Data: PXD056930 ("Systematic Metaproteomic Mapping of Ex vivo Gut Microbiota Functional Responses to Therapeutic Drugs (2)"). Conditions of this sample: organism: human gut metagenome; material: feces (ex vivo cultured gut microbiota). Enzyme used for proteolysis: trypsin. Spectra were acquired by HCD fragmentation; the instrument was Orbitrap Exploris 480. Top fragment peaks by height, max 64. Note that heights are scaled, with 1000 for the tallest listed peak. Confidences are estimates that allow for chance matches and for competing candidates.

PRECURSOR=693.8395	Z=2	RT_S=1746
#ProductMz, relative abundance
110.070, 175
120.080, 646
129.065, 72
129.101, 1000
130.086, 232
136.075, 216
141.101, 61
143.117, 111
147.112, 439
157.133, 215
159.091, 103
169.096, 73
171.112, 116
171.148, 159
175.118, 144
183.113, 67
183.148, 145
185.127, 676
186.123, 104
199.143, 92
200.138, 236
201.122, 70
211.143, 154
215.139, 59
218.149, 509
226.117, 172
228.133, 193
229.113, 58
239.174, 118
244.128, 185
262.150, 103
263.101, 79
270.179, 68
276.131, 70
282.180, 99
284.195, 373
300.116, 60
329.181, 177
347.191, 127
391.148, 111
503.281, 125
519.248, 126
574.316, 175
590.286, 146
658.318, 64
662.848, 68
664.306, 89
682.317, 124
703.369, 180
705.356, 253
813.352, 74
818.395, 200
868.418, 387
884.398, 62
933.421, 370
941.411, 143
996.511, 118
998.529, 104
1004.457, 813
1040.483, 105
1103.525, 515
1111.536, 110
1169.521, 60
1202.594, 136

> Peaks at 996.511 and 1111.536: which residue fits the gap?
The gap comes to 115.025. The residue that fits is aspartate (D), residue mass 115.027.

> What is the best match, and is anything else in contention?
AGFDKYMAGVEAK 99%

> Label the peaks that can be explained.
immonium F 120.080, b2 129.065, y1-H2O 129.101, y1-NH3 130.086, immonium Y 136.075, y1 147.112, y2-H2O 200.138, y2-NH3 201.122, y2 218.149, int AGV 228.133, b3 276.131, y3-H2O 329.181, y3 347.191, y5 503.281, b5 519.248, y6 574.316, y12^2+ 658.318, b6-H2O 664.306, b6 682.317, y7 705.356, b7 813.352, y8 868.418, b8 884.398, b9 941.411, y9 996.511, b10 1040.483, y10 1111.536, b11 1169.521

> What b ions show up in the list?
b2, b3, b5, b6, b7, b8, b9, b10 and b11.

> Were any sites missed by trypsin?
The peptide has 1, after K5.